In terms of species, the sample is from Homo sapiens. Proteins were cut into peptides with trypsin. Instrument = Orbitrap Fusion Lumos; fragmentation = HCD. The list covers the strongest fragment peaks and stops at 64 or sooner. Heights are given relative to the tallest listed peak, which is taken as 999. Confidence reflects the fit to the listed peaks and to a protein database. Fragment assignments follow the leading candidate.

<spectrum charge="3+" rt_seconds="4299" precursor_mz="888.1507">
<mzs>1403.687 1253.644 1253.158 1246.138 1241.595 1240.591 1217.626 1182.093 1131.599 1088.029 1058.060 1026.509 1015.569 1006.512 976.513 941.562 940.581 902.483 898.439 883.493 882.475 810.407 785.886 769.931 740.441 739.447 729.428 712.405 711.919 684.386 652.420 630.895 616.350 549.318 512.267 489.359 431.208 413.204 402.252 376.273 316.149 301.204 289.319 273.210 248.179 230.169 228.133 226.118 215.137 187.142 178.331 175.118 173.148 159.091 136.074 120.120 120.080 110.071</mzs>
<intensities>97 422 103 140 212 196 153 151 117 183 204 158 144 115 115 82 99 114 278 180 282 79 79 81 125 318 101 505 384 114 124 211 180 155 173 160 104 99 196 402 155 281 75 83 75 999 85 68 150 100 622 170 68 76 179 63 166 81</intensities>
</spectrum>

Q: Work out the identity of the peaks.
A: y1 +K(+229.16) 376.273 | y2 +I 489.359 | y3 +Y 652.420 | y4 +S 739.447 | y7 2+ +YYK(+229.16) 711.919 | b1 +(+229.16)-A 301.204 | b2 +T 402.252 | b3 +F 549.318 | b6 +YGE 898.439 | b7 +Q 1026.509 | b9 +VD 1240.591 | b10 +Y 1403.687 | a1 273.210 | precursor-NH3 3+ 882.475 | YYK(+229.16) internal 684.386 | imm(F) 120.080 | imm(Y) 136.074 | whole tag 230.169 | b9 iso1 1241.595

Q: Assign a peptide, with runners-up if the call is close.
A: {"(+229.16)-ATFYGEQVDYYK(+229.16)SYIK(+229.16)": "99%"}

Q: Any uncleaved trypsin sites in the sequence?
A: 1 (after K12).

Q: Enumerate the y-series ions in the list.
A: y1, y2, y3, y4 and y7.

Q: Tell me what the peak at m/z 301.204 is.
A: Ion b1 is the peak at m/z 301.204: the first residue (A), charge 1+.